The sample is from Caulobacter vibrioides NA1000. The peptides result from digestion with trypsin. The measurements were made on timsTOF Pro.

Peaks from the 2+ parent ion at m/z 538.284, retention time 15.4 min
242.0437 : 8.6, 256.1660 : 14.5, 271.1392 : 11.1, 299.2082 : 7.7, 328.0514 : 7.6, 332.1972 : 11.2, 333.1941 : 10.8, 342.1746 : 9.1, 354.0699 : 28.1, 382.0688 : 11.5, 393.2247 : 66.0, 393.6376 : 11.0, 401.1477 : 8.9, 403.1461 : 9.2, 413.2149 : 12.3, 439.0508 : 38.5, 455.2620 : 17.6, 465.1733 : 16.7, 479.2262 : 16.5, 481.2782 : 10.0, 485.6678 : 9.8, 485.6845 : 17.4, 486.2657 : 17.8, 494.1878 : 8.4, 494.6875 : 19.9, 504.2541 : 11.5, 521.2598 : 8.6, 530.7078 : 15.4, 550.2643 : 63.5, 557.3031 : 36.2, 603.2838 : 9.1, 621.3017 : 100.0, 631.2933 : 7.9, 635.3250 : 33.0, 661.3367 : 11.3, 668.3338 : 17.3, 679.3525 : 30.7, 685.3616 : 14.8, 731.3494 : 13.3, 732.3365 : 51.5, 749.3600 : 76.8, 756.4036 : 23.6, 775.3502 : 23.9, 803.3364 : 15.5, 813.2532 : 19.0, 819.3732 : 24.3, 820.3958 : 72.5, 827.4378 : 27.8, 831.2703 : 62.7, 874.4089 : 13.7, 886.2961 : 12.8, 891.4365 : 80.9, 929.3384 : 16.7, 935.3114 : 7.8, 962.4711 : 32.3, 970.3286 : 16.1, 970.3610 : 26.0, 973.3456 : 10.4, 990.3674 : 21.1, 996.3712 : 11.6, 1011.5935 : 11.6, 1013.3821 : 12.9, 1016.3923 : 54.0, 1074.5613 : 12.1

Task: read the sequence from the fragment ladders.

The uncharged mass of the precursor at m/z 538.284 (2+) is 1074.553 Da.

y ladder as read from the C-terminus, with water plus a proton (19.018) as the base:
y ion 332.1972: +313.1794 = a stretch that the mass alone does not identify
y ion 479.2262: +147.0290 = M(+15.99)
y ion 550.2643: +71.0381 = A
y ion 621.3017: +71.0374 = A
y ion 749.3600: +128.0583 = Q
y ion 820.3958: +71.0358 = A
y ion 891.4365: +71.0407 = A
y ion 962.4711: +71.0346 = A
The whole peptide (MH+) lies 113.09 above the last y ion, matching L/I

Series: b; read from: N-terminus; start: a proton (1.007):
b ion 256.1660: +255.1587 = a gap that may be R + V (this step gives no order)
b ion 455.2620: +199.0960 = a gap that may be A + Q (this step gives no order)

Result: LAAAQAAM[+15.9949](313.1794 Da), incomplete where a mass is shown. L is written for L/I.

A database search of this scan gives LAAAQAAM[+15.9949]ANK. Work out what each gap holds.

ANK accounts for the 313.1794 gap (calc. 313.175).
Its calculated mass is 1074.549 Da, and the precursor gives 1074.553.

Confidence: almost certain
Matched peaks: b(3) 256.1660 | int. AAQ 271.1392 | y(3) 332.1972 | int. AAAQ 342.1746 | b(5) 455.2620 | y(4) 479.2262 | y(5)-CH4SO 486.2657 | y(5) 550.2643 | y(6)-CH4SO 557.3031 | y(6) 621.3017 | y(7)-CH4SO 685.3616 | y(7)-NH3 732.3365 | y(7) 749.3600 | y(8)-CH4SO 756.4036 | y(8) 820.3958 | y(9)-CH4SO 827.4378 | y(9)-NH3 874.4089 | y(9) 891.4365 | y(10) 962.4711